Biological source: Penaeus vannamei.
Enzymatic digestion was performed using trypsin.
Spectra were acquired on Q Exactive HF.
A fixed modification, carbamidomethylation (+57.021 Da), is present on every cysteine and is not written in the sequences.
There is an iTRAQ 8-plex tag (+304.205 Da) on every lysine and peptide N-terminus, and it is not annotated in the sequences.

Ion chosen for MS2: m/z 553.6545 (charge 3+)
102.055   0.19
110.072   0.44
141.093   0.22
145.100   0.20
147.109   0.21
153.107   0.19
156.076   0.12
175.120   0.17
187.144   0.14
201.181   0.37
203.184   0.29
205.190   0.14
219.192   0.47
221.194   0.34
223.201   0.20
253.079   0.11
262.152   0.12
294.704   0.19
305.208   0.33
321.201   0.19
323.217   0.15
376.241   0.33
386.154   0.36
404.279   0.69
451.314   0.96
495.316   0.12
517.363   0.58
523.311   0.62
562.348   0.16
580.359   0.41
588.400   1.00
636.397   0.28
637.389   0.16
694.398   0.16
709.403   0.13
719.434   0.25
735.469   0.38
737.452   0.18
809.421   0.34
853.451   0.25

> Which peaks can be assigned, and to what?
451.31  y1
580.36  y2
709.40  y3
853.45  y5
404.28  b1
517.36  b2
588.40  b3
735.47  b4
562.35  y2-18
102.06  immonium E

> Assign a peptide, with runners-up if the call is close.
VIAFAGSEEK (prob. 99%)